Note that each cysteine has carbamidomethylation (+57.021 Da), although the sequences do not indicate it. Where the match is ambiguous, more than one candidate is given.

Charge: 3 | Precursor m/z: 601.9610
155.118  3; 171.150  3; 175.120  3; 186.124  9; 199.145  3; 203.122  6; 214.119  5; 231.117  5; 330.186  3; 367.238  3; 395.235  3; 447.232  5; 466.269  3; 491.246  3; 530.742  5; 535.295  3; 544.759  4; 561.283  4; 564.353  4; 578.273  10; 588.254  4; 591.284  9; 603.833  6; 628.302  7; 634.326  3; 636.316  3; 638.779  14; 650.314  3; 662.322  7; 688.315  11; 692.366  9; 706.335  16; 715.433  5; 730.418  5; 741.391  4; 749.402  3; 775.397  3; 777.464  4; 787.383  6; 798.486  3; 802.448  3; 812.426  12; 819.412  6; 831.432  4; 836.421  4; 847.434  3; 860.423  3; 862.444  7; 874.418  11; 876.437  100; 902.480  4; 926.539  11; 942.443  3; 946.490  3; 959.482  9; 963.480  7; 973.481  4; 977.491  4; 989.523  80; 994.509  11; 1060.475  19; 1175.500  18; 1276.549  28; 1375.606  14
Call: VMVVVTDGESHDGSMLK (99%)
Modified residues: none
Elemental formula: C75H126N20O27S2
Calculated mass: 1802.8543 Da
Precursor error: +3.8 ppm
Explained intensity: 26%
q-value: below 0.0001
Source protein: Integrin alpha-2 (ITGA2, P17301)
Protein's organism: Homo sapiens
Peak annotations: 535.295 is y5 | 650.314 is y6 | 787.383 is y7 | 874.418 is y8 | 1060.475 is y10 | 530.742 is y10²⁺ | 1175.500 is y11 | 588.254 is y11²⁺ | 1276.549 is y12 | 638.779 is y12²⁺ | 1375.606 is y13 | 688.315 is y13²⁺ | 231.117 is b2 | 330.186 is b3 | 203.122 is a2
Another precursor seems to contribute: NVIGLQMGTNR (2+), giving 175.120 is y1 | 214.119 is b2 | 447.232 is y4 | 578.273 is y5 | 706.335 is y6 | 819.412 is y7 | 876.437 is y8 | 989.523 is y9

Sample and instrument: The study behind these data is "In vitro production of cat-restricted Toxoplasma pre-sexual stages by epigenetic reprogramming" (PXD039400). Species in the dataset: Homo sapiens and Toxoplasma gondii RH. The sample: strain: RH AP2XII-1 mAID / AP2XI-2 mAID; material: infected human foreskin fibroblast cells; genotype: AP2XII-1 and AP2XI-2 conditional double knockdown (auxin-inducible degron); treatment: indole-3-acetic acid (AP2 depletion); time: 48 h; medium: DMEM with 10% fetal bovine serum. Protease used: trypsin. The measurements were made on Q Exactive HF.